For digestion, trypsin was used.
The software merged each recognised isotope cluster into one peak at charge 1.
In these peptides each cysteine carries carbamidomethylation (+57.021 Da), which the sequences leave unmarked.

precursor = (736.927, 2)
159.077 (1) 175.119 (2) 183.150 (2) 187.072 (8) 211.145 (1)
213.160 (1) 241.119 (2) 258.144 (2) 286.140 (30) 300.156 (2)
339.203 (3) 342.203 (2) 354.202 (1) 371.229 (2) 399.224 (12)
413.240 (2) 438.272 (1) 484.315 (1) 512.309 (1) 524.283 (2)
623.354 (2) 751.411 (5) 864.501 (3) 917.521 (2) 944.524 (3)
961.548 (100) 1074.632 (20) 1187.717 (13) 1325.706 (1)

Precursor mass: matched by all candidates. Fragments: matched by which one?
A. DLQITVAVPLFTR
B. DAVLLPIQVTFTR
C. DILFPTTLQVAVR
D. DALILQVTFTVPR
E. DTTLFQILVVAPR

It is B, DAVLLPIQVTFTR. Match counts for b and y ions: 1 for A, 12 for B, 2 for C, 4 for D and 1 for E.

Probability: 99%
Labelled peaks: 159.077 -> a2, 175.119 -> y1, 183.150 -> int. LP-CO, 187.072 -> b2, 211.145 -> int. LP, 213.160 -> int. VL, 258.144 -> a3, 286.140 -> b3, 339.203 -> int. PIQ, 371.229 -> a4, 399.224 -> b4, 438.272 -> int. PIQV, 484.315 -> a5, 512.309 -> b5, 524.283 -> y4, 623.354 -> y5, 751.411 -> y6, 864.501 -> y7, 944.524 -> y8-NH3, 961.548 -> y8, 1074.632 -> y9, 1187.717 -> y10